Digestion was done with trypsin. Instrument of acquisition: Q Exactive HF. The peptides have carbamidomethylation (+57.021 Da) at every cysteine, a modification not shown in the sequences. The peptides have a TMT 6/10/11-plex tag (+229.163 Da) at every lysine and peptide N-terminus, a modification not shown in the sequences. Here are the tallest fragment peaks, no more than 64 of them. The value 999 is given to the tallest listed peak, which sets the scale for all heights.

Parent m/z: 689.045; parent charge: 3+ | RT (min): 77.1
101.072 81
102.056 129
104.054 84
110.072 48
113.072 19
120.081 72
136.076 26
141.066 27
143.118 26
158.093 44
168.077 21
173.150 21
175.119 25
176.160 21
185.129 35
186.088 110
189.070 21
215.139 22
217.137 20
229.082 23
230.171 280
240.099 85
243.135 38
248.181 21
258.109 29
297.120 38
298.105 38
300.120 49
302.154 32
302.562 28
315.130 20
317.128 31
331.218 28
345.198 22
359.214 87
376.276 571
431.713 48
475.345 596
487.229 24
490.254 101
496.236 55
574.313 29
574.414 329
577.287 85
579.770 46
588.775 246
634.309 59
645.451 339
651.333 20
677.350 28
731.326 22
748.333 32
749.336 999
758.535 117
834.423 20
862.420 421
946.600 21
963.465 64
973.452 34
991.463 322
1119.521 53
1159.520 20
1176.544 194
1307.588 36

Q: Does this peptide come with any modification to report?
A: No, there is none to report.

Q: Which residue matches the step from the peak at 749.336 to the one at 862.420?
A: Here the gap is 113.084, a match for leucine or isoleucine (L/I) with its residue mass of 113.084.

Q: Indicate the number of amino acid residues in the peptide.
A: The peptide is 15 residues long.

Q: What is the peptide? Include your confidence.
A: EMSGDLEQGMLAVVK
How sure: 0.99

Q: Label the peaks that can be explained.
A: 376.276 y1 | 475.345 y2 | 574.414 y3 | 645.451 y4 | 758.535 y5 | 946.600 y7 | 359.214 b1 | 490.254 b2 | 577.287 b3 | 634.309 b4 | 749.336 b5 | 862.420 b6 | 991.463 b7 | 1119.521 b8 | 1176.544 b9 | 1307.588 b10 | 731.326 b5-H2O | 973.452 b7-H2O | 1159.520 b9-NH3 | 331.218 a1 | 834.423 a6 | 963.465 a7 | 158.093 internal QG-CO | 185.129 internal LA | 186.088 internal QG | 189.070 internal GM | 215.139 internal LE-CO | 240.099 internal EQ-H2O | 243.135 internal LE | 258.109 internal EQ | 297.120 internal EQG-H2O | 302.154 internal GML | 315.130 internal EQG | 317.128 internal QGM | 101.072 Q immonium | 102.056 E immonium | 104.054 M immonium | 230.171 intact tag